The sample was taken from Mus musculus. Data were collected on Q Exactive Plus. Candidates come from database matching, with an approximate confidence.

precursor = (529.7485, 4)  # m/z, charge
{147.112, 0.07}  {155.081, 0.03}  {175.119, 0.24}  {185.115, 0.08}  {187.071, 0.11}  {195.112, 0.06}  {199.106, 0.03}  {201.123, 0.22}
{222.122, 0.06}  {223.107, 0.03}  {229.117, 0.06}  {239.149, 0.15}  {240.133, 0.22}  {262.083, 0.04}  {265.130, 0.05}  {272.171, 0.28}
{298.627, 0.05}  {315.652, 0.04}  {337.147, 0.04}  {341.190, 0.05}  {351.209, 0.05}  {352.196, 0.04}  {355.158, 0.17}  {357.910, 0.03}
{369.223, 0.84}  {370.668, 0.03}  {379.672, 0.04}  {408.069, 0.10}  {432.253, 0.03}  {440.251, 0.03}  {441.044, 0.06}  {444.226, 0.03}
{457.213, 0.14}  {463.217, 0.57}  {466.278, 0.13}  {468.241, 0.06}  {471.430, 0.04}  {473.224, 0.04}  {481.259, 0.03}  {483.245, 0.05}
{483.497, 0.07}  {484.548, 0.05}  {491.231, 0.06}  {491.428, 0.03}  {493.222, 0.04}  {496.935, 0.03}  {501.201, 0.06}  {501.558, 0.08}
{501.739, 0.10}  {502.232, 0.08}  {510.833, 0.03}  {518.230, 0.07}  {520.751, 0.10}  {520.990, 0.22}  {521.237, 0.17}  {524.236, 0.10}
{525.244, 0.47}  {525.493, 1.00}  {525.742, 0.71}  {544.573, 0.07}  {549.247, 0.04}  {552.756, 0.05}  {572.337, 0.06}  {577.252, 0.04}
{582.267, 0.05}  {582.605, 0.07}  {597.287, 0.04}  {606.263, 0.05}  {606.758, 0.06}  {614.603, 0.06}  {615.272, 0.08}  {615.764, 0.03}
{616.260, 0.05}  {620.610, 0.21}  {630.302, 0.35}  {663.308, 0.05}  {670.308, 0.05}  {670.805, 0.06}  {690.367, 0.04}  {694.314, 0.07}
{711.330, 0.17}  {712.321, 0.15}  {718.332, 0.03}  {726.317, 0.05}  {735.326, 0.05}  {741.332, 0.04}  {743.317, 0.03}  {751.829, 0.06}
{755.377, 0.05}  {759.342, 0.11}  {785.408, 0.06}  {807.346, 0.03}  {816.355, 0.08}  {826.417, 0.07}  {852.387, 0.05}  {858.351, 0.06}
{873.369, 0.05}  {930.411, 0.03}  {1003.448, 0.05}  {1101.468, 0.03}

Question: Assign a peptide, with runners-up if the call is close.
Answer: QKDLEDNRDDKETC[+57.0215]PPR (99%)

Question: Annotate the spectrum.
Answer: 175.119 [y1], 185.115 [y3++], 195.112 [internal PP], 201.123 [internal DL-CO], 229.117 [internal DL], 239.149 [b2-H2O], 240.133 [b2-NH3], 262.083 [internal TC[+57.0215]], 265.130 [y4++], 272.171 [y2], 315.652 [y5++], 351.209 [y3-H2O], 352.196 [y3-NH3], 355.158 [b3-NH3], 369.223 [y3], 444.226 [y7++], 463.217 [y11+++], 468.241 [b4-NH3], 493.222 [y8-NH3++], 501.201 [internal DNRD], 501.558 [y12+++], 501.739 [y8++], 502.232 [y8++ 13C], 525.244 [parent-H2O++++], 525.493 [parent-NH3++++], 525.742 [parent-NH3++++ 13C], 544.573 [y13+++], 549.247 [b9-NH3++], 582.267 [y14+++], 582.605 [y14+++ 13C], 597.287 [b5-NH3], 606.263 [b10-H2O++], 606.758 [b10-NH3++], 615.272 [b10++], 615.764 [b10++ 13C], 616.260 [b10++ 13C2], 620.610 [y15+++], 630.302 [y5], 663.308 [y16+++], 670.308 [b11-H2O++], 670.805 [b11-NH3++], 694.314 [y11++], 711.330 [b6-H2O], 735.326 [b12-NH3++], 741.332 [y6-H2O], 743.317 [y12-NH3++], 751.829 [y12++], 759.342 [y6], 807.346 [y13-H2O++], 816.355 [y13++], 930.411 [y15++]

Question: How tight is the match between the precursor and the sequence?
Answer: We calculate m/z 529.7486, so the error is -0.1 ppm.